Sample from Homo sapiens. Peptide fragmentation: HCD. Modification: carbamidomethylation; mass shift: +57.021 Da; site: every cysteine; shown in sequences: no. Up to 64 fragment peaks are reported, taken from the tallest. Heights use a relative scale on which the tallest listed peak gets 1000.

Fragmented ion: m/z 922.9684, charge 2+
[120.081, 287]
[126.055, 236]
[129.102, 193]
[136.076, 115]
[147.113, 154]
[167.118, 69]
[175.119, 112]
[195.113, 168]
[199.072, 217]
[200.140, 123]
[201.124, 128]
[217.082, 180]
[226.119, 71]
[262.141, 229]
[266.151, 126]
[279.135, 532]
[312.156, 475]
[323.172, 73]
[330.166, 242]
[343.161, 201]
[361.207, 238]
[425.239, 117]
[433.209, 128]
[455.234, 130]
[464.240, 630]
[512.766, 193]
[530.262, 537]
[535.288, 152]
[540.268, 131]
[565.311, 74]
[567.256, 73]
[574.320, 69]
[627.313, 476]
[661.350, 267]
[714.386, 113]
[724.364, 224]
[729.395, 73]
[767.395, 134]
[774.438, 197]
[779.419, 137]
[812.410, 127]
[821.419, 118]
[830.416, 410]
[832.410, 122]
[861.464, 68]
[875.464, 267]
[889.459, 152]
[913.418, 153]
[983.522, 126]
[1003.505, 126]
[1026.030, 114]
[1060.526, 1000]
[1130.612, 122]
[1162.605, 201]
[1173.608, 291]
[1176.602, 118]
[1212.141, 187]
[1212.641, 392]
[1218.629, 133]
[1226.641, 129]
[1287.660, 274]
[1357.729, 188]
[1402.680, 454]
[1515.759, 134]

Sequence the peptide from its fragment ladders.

Since the precursor at m/z 922.9684 has charge 2+, its neutral mass is 1843.922 Da.

Beginning at water plus a proton (19.018), read the y ions from the C-terminus:
y1 147.113: +128.095 = K
y2 262.141: +115.028 = D
y3 361.207: +99.066 = V
y5 574.320: +213.113 = possibly G + R, or N + V (order not shown)
y6 661.350: +87.030 = S
y7 774.438: +113.088 = L/I
y8 889.459: +115.021 = D
y9 1003.505: +114.046 = N
y10 1060.526: +57.021 = G
y11 1173.608: +113.082 = L/I
y12 1287.660: +114.052 = N
y13 1402.680: +115.020 = D
y14 1515.759: +113.079 = L/I
From the final y ion to the full peptide (MH+): 329.17 = an open gap

We read the b series from the N-terminus, starting from a proton (1.007):
b2 217.082: +216.075 = possibly D + T, or E + S (order not shown)
b3 330.166: +113.084 = L/I

What the steps support is [216.075 Da]LLDNLGNDLS[213.113 Da]VDK; they leave the rest open. Any L could be I.

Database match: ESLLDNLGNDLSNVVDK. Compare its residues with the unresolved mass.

ES weighs 216.075, for the gap of 216.075.
NV weighs 213.111, for the gap of 213.113.
Total: 1843.916 Da calculated, 1843.922 Da from the precursor.

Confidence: 0.99
Assigned peaks: 129.102 -> y1-H2O, 147.113 -> y1, 199.072 -> b2-H2O, 217.082 -> b2, 262.141 -> y2, 312.156 -> b3-H2O, 330.166 -> b3, 343.161 -> int(LDN), 361.207 -> y3, 425.239 -> b4-H2O, 540.268 -> b5-H2O, 574.320 -> y5, 661.350 -> y6, 767.395 -> b7-H2O, 774.438 -> y7, 889.459 -> y8, 1003.505 -> y9, 1060.526 -> y10, 1173.608 -> y11, 1287.660 -> y12, 1402.680 -> y13, 1515.759 -> y14